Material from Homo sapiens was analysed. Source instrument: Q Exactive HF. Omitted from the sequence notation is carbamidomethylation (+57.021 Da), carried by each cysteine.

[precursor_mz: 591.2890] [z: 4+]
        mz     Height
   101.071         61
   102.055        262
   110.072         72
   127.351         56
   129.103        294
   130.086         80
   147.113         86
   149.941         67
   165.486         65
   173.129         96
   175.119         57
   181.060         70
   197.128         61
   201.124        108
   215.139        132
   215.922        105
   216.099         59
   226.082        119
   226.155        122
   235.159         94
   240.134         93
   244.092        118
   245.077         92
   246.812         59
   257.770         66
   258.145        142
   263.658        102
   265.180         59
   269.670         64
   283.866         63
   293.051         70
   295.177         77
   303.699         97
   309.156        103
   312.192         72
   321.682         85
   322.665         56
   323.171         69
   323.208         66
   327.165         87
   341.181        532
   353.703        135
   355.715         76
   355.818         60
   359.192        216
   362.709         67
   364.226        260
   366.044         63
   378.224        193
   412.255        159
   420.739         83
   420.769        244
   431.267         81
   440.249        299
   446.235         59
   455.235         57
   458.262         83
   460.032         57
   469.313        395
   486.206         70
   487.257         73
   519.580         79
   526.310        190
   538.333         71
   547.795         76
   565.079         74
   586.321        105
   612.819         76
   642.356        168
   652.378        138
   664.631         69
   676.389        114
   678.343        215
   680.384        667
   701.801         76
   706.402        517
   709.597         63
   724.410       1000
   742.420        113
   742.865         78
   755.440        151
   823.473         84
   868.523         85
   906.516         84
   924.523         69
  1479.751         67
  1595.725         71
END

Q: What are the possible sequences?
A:
1. RLKEDILENEDEQNS[Phospho]PPKK 99%

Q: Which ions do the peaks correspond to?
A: {"147.113": "y1", "469.313": "y4", "235.159": "y4++", "642.356": "b5", "321.682": "b5++", "755.440": "b6", "378.224": "b6++", "868.523": "b7", "678.343": "b11++", "742.865": "b12++", "129.103": "y1-H2O", "130.086": "y1-NH3", "538.333": "y5-H3PO4", "269.670": "y5-H3PO4++", "652.378": "y6-H3PO4", "547.795": "b9-NH3++", "101.071": "Imm-Q", "102.055": "Imm-E"}

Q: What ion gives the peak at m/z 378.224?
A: Peak m/z 378.224 -> b6++: the first 6 residues (RLKEDI), charge 2+.

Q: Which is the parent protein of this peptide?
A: Sister chromatid cohesion protein PDS5 homolog B (PDS5B, Q9NTI5), residues 1269 to 1287.

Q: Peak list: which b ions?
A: b5, b6, b7, b11 and b12.

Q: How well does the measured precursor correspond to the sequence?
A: The theoretical value, m/z 591.2876, yields a relative error of +2.4 ppm.